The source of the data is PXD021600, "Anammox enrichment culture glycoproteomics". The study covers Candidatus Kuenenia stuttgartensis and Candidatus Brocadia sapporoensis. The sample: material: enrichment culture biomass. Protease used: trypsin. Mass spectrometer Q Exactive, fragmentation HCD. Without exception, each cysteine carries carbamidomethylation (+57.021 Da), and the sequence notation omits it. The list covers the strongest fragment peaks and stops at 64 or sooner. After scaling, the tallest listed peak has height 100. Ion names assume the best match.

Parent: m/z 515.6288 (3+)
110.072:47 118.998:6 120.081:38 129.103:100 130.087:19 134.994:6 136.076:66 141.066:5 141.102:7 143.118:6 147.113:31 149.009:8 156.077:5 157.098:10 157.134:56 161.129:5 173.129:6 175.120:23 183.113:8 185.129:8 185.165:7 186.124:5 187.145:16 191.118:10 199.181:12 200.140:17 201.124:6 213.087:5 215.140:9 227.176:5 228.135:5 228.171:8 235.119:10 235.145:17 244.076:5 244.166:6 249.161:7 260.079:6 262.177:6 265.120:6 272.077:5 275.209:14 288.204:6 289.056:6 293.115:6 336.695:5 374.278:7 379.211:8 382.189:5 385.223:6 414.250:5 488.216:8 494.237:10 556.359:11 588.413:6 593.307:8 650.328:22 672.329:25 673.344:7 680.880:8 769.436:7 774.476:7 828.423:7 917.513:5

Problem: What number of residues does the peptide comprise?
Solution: Length: 14 residues.

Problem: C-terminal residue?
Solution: K, lysine.

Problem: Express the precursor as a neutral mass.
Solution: M = (m/z − 1.00728) × 3 = 1543.865 Da.

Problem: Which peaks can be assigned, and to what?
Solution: y1 147.11 | y2 275.21 | y3 374.28 | y5 588.41 | y7 774.48 | y12 2+ 680.88 | b2 185.13 | b6 672.33 | b8 828.42 | y1-H2O 129.10 | y1-NH3 130.09 | a2 157.13 | internal TRDD 488.22

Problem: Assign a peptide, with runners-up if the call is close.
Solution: AITRDDVGETLVKK
Certainty: 99%